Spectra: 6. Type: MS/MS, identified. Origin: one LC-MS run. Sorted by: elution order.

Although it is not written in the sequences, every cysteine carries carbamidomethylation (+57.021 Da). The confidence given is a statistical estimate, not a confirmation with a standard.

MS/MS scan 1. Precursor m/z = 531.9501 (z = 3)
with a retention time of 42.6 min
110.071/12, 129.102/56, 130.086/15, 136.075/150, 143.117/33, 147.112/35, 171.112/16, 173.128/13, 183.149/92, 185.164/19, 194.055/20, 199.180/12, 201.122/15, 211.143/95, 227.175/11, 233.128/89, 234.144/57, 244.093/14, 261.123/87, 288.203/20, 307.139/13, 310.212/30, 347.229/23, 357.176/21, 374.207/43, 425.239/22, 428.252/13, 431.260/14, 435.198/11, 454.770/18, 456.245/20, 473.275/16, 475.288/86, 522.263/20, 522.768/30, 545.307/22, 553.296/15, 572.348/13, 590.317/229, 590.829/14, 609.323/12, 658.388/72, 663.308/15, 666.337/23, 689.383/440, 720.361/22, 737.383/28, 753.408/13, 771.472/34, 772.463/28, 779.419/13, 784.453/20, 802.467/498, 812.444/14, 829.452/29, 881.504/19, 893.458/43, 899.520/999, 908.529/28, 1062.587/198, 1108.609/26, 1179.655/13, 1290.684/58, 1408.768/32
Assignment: ANTQAAEHILQEIR (0.90)
Mods: none
Monoisotopic mass: 1592.8271 Da
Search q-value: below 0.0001
Precursor neutral mass: 1592.828 Da
Residues whose order the peaks leave open: A1-N2, T3-Q4, A6-E7, Q11-E12, I13-R14
Assignments: 110.071 [immonium H], 288.203 [y2], 454.770 [y7^2+], 545.307 [y4], 590.317 [y10^2+], 658.388 [y5], 771.472 [y6], 908.529 [y7], 1108.609 [y9], 1179.655 [y10], 1290.684 [y11-17], 1408.768 [y12]
Another precursor seems to contribute: YPLVDGALSK, 2+, precursor 531.80. Ions: 147.112 [y1], 234.144 [y2], 261.123 [b2], 347.229 [y3], 374.207 [b3], 473.275 [b4], 475.288 [y5], 689.383 [y7], 802.467 [y8], 829.452 [b8], 899.520 [y9]

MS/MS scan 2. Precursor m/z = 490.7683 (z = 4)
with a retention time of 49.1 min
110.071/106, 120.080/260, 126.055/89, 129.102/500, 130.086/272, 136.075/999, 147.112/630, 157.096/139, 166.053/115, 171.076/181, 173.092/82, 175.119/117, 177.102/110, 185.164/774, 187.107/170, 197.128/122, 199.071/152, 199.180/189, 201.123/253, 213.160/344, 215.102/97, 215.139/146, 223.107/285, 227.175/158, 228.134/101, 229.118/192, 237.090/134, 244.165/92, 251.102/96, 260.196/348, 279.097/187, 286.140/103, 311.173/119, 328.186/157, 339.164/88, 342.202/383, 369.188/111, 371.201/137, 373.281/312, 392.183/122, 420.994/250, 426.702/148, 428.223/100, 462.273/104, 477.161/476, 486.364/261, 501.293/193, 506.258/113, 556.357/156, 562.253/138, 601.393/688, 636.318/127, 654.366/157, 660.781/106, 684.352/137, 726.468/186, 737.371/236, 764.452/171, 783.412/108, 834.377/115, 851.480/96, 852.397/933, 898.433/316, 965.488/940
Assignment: LVEAGVDVLVIDTAHGHSK (0.99)
Mods: none
Monoisotopic mass: 1959.0425 Da
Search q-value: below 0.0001
Precursor neutral mass: 1959.044 Da
Residues whose order the peaks leave open: L1-V2, A4-D7, L9-V10, A14-H15, H17-S18
Assignments: 110.071 [immonium H], 129.102 [y1-18], 130.086 [y1-17], 147.112 [y1], 177.102 [y3-18^2+], 185.164 [a2], 213.160 [b2], 228.134 [int. AGV], 328.186 [int. DVL], 342.202 [b3], 369.188 [y7^2+], 371.201 [y3], 426.702 [y8^2+], 428.223 [y4], 636.318 [y6], 684.352 [b7], 737.371 [y7], 783.412 [b8], 834.377 [y8-18], 852.397 [y8], 965.488 [y9]

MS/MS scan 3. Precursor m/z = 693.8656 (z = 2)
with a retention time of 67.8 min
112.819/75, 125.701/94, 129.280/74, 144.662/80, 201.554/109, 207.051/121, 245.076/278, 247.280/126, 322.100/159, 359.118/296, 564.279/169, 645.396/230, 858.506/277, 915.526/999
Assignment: DENLGNVLQSGIK (0.90)
Mods: none
Monoisotopic mass: 1385.7151 Da
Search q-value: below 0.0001
Precursor neutral mass: 1385.717 Da
Residues whose order the peaks leave open: D1-E2, N6-V7, L8-K13
Assignments: 245.076 [b2], 359.118 [b3], 645.396 [y6], 858.506 [y8], 915.526 [y9]

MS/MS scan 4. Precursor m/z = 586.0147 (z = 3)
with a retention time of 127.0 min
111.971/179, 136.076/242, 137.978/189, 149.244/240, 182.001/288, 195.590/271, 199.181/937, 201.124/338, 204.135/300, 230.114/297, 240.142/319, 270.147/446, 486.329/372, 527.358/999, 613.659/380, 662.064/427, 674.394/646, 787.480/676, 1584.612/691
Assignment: IISSLVENIIM[+15.9949]PLIGK (0.90)
Mods: oxidation on M11
Monoisotopic mass: 1755.0216 Da
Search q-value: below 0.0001
Precursor neutral mass: 1755.022 Da
Residues whose order the peaks leave open: I1-I9, P12-I14, G15-K16
Assignments: 199.181 [a2], 201.124 [int. IS], 204.135 [y2], 527.358 [y5], 674.394 [y6], 787.480 [y7]

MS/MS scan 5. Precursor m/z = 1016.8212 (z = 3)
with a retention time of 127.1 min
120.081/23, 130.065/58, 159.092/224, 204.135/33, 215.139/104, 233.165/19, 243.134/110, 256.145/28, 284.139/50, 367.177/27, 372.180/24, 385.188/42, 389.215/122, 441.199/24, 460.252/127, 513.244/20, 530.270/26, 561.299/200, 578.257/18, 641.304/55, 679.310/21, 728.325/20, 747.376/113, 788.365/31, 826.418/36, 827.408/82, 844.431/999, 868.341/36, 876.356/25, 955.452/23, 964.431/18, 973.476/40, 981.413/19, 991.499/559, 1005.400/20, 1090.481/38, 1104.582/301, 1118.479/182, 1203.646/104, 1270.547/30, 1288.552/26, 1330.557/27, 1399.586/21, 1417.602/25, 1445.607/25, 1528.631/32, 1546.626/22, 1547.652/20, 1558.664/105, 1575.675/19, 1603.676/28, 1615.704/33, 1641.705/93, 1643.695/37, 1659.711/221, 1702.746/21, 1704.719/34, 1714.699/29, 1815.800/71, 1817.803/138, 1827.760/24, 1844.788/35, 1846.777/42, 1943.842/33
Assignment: IEESDMYLHPDLDTWVIFPWTAGQGK (0.99)
Mods: none
Monoisotopic mass: 3047.4375 Da
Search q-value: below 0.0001
Precursor neutral mass: 3047.442 Da
Residues whose order the peaks leave open: I1-E2, S4-Y7, P10-D11, L12-D13, G23-Q24, G25-K26
Assignments: 120.081 [immonium F], 159.092 [immonium W], 204.135 [y2], 215.139 [a2], 243.134 [b2], 256.145 [int. PW-28], 284.139 [int. PW], 367.177 [int. PWT-18], 372.180 [b3], 385.188 [int. PWT], 389.215 [y4], 441.199 [b4-18], 460.252 [y5], 513.244 [int. PWTAG], 561.299 [y6], 641.304 [int. PWTAGQ], 728.325 [int. PDLDTW], 747.376 [y7], 826.418 [y8-18], 827.408 [y8-17], 844.431 [y8], 868.341 [b7], 973.476 [y9-18], 981.413 [b8], 991.499 [y9], 1090.481 [a9], 1104.582 [y10], 1118.479 [b9], 1203.646 [y11], 1330.557 [b11], 1558.664 [b13], 1641.705 [b14-18], 1659.711 [b14], 1827.760 [b15-18]

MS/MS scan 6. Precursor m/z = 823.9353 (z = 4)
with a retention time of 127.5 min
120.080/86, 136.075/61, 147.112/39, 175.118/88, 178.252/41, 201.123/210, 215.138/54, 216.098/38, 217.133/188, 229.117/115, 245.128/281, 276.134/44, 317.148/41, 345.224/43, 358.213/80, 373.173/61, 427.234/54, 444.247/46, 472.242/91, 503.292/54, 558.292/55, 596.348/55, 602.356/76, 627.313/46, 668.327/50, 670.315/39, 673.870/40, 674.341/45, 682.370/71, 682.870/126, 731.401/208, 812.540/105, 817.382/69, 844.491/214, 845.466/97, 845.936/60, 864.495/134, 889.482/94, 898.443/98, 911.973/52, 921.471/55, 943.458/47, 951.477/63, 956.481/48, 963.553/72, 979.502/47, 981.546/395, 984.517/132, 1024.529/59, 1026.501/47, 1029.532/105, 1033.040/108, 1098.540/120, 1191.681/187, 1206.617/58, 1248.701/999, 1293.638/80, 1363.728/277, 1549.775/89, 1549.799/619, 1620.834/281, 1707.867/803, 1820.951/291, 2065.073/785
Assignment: DLSGVSQTQISLPFISAGENGPLHLEVNLTR (0.90)
Mods: none
Monoisotopic mass: 3291.7099 Da
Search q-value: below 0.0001
Precursor neutral mass: 3291.712 Da
Residues whose order the peaks leave open: D1-L2, S3-G4, S6-I10, S11-N20, P22-L23, N28-T30
Assignments: 120.080 [immonium F], 175.118 [y1], 201.123 [a2], 216.098 [int. SAG], 229.117 [b2], 358.213 [int. LPF], 373.173 [b4], 444.247 [a5], 472.242 [b5], 503.292 [y4], 596.348 [y10^2+], 602.356 [y5], 670.315 [b7-17], 731.401 [y6], 844.491 [y7], 898.443 [b9-18], 963.553 [y8-18], 981.546 [y8], 1029.532 [b10], 1098.540 [b11-18], 1191.681 [y10], 1248.701 [y11]

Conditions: The sample comes from Staphylococcus aureus. Proteolytic enzyme: trypsin. These spectra were measured on Orbitrap Fusion Lumos.